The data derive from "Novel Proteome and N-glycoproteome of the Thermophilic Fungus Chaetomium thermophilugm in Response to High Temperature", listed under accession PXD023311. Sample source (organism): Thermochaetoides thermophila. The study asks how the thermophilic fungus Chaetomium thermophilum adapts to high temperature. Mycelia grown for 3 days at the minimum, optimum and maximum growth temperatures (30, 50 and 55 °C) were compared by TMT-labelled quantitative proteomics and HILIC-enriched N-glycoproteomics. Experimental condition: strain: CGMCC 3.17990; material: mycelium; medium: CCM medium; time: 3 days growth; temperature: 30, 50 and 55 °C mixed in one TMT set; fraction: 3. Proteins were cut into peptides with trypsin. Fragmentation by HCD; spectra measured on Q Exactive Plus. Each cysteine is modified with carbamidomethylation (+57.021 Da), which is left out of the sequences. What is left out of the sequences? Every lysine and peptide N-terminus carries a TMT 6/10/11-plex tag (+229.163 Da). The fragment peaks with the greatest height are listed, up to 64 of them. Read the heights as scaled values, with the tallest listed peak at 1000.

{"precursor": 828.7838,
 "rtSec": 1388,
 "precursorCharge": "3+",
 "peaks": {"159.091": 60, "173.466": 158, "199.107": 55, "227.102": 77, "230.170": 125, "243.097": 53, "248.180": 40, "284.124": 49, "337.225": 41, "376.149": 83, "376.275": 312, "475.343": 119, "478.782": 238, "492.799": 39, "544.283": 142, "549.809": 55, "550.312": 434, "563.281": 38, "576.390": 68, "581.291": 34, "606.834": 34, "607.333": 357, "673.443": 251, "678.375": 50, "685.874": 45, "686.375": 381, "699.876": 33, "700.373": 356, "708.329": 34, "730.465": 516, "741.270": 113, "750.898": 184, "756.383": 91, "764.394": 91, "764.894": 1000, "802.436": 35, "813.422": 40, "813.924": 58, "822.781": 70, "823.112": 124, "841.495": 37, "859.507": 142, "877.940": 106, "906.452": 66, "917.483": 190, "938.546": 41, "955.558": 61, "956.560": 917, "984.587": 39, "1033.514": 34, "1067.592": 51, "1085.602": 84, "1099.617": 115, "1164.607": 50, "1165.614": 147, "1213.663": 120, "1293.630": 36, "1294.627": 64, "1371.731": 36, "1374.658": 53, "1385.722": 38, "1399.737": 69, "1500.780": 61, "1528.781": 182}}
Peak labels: 376.275: y1 +K, 475.343: y2 +V, 576.390: y3 +T, 673.443: y4 +P, 337.225: y4 2+, 730.465: y5 +G, 859.507: y6 +E, 956.560: y7 +P, 478.782: y7 2+, 1085.602: y8 +E, 1385.722: y10 +NW, 984.587: b4, 492.799: b4 2+, 1099.617: b5 +D, 550.312: b5 2+, 1213.663: b6 +N, 607.333: b6 2+, 1399.737: b7 +W, 700.373: b7 2+, 1528.781: b8 +E, 764.894: b8 2+, 813.422: b9 2+ +P, 877.940: b10 2+ +E, 906.452: b11 2+ +G, 841.495: y6-H2O, 938.546: y7-H2O, 1067.592: y8-H2O, 756.383: b8-NH3 2+, 1500.780: a8, 822.781: parent-H2O 3+, 823.112: parent-NH3 3+, 199.107: internal PT, 227.102: internal EP, 284.124: internal PEG, 581.291: internal PEGPTV, 159.091: imm W, 230.170: intact tag, 813.924: b9 2+ isotope
Top candidate: SKFYDNWEPEGPTVK
Probability: 99%
PTMs: only the fixed ones | Chemical formula: C107[13C]12H177N22[15N]3O32 | Intensity explained: 75% | Specificity: one end was not made by the enzyme | Order not fixed by the main ion series: S1-Y4